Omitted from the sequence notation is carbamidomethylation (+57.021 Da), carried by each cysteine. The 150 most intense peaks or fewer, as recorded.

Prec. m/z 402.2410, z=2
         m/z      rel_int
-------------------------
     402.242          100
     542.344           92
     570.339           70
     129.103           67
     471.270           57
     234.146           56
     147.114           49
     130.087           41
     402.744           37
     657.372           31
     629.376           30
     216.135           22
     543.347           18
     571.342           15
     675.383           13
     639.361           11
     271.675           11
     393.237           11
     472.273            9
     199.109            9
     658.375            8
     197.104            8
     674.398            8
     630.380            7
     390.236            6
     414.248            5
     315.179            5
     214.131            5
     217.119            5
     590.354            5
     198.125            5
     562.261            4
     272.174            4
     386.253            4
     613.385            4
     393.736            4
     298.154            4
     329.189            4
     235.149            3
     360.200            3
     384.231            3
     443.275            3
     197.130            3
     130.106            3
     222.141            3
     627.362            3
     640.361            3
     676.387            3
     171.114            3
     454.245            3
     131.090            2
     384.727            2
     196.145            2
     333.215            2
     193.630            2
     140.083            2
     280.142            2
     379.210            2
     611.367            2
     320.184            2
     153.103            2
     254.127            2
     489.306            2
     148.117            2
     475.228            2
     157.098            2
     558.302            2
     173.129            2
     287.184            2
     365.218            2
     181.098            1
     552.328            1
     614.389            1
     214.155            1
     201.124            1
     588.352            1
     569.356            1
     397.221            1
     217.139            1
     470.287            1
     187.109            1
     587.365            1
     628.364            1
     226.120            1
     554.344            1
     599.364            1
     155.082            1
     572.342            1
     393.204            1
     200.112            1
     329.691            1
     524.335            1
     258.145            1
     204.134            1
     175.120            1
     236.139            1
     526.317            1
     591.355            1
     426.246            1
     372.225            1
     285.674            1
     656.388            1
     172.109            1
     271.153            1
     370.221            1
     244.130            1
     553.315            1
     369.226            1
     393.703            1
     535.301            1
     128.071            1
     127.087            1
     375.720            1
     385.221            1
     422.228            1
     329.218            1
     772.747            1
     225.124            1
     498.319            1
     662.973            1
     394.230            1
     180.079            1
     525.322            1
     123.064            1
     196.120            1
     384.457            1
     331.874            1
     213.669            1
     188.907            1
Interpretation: GRTVGVSK
Confidence in the match: 99%
Modifications: none | Formula: C33H62N12O11 | Explained intensity: 86% | Bond coverage: 6 of 7 | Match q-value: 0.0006 | Protein match: Small ribosomal subunit protein uS13 (LOC113493481, A0A2H4WW82) | Position in protein: 143-150 | Organism: Trichoplusia ni | Precursor neutral mass: 802.467 Da
Peak assignments: 402.24 -> precursor++, 542.34 -> a6+, 570.34 -> b6+, 129.10 -> y1-H2O+, 471.27 -> b5+, 234.15 -> y2+, 147.11 -> y1+, 130.09 -> y1-NH3+, 402.74 -> precursor++ iso1, 657.37 -> b7+, 629.38 -> a7+, 216.14 -> y2-H2O+, 543.35 -> a6+ iso1, 571.34 -> b6+ iso1, 639.36 -> b7-H2O+, 393.24 -> precursor-H2O++, 472.27 -> b5+ iso1, 658.38 -> b7+ iso1, 197.10 -> b2-NH3+, 630.38 -> a7+ iso1, 390.24 -> y4+, 414.25 -> b4+, 315.18 -> b3+, 214.13 -> b2+, 217.12 -> y2-NH3+, 590.35 -> y6+, 386.25 -> a4+, 393.74 -> precursor-H2O++ iso1, 298.15 -> b3-NH3+, 329.19 -> b7++, 235.15 -> y2+ iso1, 443.28 -> a5+, 130.11 -> y1-H2O+ iso1, 640.36 -> b7-H2O+ iso1, 454.25 -> b5-NH3+, 131.09 -> y1-NH3+ iso1, 333.22 -> y3+, 320.18 -> b7-H2O++, 489.31 -> y5+, 148.12 -> y1+ iso1, 157.10 -> internal VG, 173.13 -> internal TV-CO, 287.18 -> a3+, 365.22 -> y7-NH3++, 552.33 -> b6-H2O+, 201.12 -> internal TV, 397.22 -> b4-NH3+, 217.14 -> y2-H2O+ iso1, 187.11 -> y4-NH3++, 226.12 -> internal GVS-H2O, 572.34 -> b6+ iso2, 329.69 -> b7++ iso1, 258.15 -> internal TVG, 236.14 -> b5++, 591.36 -> y6+ iso1, 372.23 -> y4-H2O+, 285.67 -> b6++, 244.13 -> internal GVS, 553.32 -> b6-NH3+, 196.12 -> b2-H2O+

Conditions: Sample origin: Trichoplusia ni. The sample: strain: High Five cells; material: purified recombinant human UBR4/KCMF1/CALM1 complex with copurified insect proteins; extract: HisTrap affinity and size-exclusion purification. Proteins were proteolysed with trypsin. Run on Orbitrap Exploris 480, fragmented with HCD.